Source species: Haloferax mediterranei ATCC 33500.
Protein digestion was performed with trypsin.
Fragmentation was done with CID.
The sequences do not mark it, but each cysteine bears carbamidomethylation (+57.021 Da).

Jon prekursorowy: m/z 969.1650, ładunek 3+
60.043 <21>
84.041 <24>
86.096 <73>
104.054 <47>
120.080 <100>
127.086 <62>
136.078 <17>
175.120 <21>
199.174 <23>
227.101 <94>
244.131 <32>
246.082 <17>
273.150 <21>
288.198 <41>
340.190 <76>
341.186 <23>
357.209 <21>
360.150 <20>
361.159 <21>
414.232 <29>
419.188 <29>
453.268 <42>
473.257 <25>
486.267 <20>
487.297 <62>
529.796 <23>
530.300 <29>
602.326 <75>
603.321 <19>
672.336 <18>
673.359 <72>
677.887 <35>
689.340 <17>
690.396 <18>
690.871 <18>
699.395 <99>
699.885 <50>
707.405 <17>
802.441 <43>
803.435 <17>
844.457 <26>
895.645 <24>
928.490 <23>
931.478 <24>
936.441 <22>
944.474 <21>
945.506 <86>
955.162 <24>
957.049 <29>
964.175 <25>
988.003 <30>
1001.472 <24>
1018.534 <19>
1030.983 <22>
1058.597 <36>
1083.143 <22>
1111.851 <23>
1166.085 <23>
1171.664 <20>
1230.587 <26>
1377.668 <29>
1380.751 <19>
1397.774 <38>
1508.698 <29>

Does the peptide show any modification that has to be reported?
Yes. Mods: carbamylation on K20.

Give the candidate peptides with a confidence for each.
{"SVGLFANIESPDFMPELITK(carb)ADAQLR": 0.90}

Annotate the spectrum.
ion	m/z
S immonium	60.04
L/I immonium	86.10
M immonium	104.05
F immonium	120.08
y1+	175.12
internal PE	227.10
b3+	244.13
y2+	288.20
b4+	357.21
internal PELI	453.27
y8++	473.26
b5-H2O+	486.27
y4+	487.30
y9++	529.80
y9++ iso1	530.30
y5+	602.33
b7-NH3+	672.34
y6+	673.36
y12-H2O++	690.40
y12-NH3++	690.87
y12++	699.40
b8+	802.44
y7+	844.46
y8-NH3+	928.49
b9+	931.48
y16++	944.47
y8+	945.51
y17++	988.00
b10+	1018.53
y9+	1058.60
y20++	1166.09
y10+	1171.66
b12+	1230.59
b13+	1377.67
y12-NH3+	1380.75
y12+	1397.77
b14+	1508.70